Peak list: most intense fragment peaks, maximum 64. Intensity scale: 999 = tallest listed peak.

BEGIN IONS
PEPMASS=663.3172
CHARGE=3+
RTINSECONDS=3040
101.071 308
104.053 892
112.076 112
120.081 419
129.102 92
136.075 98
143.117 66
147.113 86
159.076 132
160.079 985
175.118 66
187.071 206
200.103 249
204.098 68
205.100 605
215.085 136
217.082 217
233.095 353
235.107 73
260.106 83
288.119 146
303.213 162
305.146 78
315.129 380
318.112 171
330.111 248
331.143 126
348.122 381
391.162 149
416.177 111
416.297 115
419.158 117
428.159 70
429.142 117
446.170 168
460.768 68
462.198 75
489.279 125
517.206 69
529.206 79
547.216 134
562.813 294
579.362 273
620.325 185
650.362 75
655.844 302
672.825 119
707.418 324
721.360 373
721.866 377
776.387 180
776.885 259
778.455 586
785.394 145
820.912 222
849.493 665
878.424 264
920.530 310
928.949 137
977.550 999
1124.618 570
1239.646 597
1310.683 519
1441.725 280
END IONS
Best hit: MTDAQMADFGAAAQYLRK (0.99)
PTMs: none
Formula: C85H134N24O27S2
Explained intensity: 88%
Protein: Myosin-6 (MYH6, P13533)
Protein positions: 1-18
Stretches of unproven order: none
Fragment annotation:
977.55 → y9
104.05 → Imm-M
849.49 → y7
205.10 → a2
1239.65 → y11
778.46 → y6
1124.62 → y10
1310.68 → y12
120.08 → Imm-F
348.12 → b3
315.13 → internal DAQ
721.87 → y13(2+) 13C
721.36 → y13(2+)
233.10 → b2
707.42 → y5
920.53 → y8
101.07 → Imm-Q
655.84 → y12(2+)
562.81 → y10(2+)
1441.73 → y13
579.36 → y4
878.42 → y16(2+)
776.89 → y14-17(2+)
200.10 → internal AQ
330.11 → b3-18
820.91 → y15(2+)
217.08 → internal TD
187.07 → internal DA
620.33 → y11(2+)
776.39 → y14-18(2+)
318.11 → internal MAD
446.17 → internal DAQM
303.21 → y2
391.16 → a4
288.12 → internal TDA
785.39 → y14(2+)
928.95 → y17(2+)
215.09 → b2-18
547.22 → b5
159.08 → internal DA-28
331.14 → internal AQM
489.28 → y9(2+)
419.16 → b4
416.30 → y3
416.18 → internal TDAQ
136.08 → Imm-Y
129.10 → y1-18
147.11 → y1
260.11 → internal QM
529.21 → b5-18
460.77 → y8(2+)

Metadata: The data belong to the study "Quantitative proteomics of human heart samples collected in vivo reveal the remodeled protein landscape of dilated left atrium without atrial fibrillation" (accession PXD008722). The sample derives from Homo sapiens. Recorded for this sample: material: right atrium biopsy; clinical group: mitral valve regurgitation; fraction: 3. Digest: trypsin. Mass spectrometer: Q Exactive. Fragmentation method: HCD.